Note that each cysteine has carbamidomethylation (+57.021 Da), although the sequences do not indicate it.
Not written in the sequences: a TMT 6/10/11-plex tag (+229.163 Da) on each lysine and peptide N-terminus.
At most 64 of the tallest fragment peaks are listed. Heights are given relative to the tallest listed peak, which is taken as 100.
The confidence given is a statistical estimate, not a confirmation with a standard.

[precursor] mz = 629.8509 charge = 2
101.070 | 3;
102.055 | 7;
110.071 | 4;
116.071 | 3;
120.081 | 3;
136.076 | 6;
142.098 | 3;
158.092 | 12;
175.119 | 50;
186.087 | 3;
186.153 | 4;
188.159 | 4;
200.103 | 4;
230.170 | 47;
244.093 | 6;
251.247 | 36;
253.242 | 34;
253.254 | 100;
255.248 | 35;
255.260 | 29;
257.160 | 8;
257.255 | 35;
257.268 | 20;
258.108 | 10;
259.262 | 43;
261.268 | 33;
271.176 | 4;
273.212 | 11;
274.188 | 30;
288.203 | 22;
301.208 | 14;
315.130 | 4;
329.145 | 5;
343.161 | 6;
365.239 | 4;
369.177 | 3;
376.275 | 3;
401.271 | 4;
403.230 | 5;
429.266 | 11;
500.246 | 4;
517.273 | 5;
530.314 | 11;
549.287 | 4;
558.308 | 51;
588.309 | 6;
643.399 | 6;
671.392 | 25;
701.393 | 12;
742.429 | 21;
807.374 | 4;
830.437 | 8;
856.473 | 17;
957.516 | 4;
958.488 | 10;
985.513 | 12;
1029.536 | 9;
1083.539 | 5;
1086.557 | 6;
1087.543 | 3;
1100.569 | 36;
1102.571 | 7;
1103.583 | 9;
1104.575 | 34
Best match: AQEIANEVR (confidence 99%)
Monoisotopic mass: 1257.6880 Da; Error: -0.6 ppm; Intensity explained: 41%; Backbone bonds with an ion: 8 of 8; Organism: Mytilus galloprovincialis; Measured neutral mass: 1257.687 Da; Residues the ladder does not order: none
Assignments: y1+ = 175.119, y2+ = 274.188, y3+ = 403.230, y4+ = 517.273, y5+ = 588.309, y6+ = 701.393, y7+ = 830.437, y8+ = 958.488, b1+ = 301.208, b2+ = 429.266, b3+ = 558.308, b4+ = 671.392, b5+ = 742.429, b6+ = 856.473, b7+ = 985.513, y1-NH3+ = 158.092, y2-NH3+ = 257.160, y4-NH3+ = 500.246, a1+ = 273.212, a2+ = 401.271, a3+ = 530.314, a4+ = 643.399, a7+ = 957.516, internal ANE = 315.130, internal NEV = 343.161, Imm-Q = 101.070, Imm-E = 102.055, tag ion = 230.170

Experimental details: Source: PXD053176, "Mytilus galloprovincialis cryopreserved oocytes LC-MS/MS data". The specimen is from Mytilus galloprovincialis. The sample: material: oocytes; multiplexed conditions: seawater control, DMSO 1.5 M, ethylene glycol 1.5 M, each cryoprotectant with flash freezing or monitored slow freezing; fraction: 1. The digestion used trypsin. The data come from LTQ Orbitrap Elite.